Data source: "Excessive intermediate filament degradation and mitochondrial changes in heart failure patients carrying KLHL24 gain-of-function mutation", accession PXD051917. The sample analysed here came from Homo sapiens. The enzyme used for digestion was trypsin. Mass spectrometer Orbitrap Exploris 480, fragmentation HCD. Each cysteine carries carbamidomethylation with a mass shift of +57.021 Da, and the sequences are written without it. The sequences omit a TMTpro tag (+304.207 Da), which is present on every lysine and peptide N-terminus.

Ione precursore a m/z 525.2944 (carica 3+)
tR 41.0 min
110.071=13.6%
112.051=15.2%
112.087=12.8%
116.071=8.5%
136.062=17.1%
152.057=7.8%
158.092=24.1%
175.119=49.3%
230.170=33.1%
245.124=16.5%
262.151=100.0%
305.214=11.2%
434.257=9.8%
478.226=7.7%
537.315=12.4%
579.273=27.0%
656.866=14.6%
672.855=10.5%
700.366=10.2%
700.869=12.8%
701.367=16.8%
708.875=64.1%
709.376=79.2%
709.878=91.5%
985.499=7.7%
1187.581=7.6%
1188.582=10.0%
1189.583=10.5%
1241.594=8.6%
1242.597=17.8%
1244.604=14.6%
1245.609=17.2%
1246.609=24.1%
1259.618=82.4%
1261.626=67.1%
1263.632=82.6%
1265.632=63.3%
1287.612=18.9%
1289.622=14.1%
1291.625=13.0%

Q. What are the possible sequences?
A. EKETSESR (confident)

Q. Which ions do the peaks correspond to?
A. imm. R-NH3 (112.087), y1-NH3+ (158.092), y1+ (175.119), y2-NH3+ (245.124), y2+ (262.151), cleaved tag (305.214), b1+ (434.257), y4+ (478.226), y5+ (579.273), b6++ (656.866)

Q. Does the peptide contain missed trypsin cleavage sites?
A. Yes; the enzyme missed 1, after K2.

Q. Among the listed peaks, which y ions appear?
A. y1, y2, y4 and y5.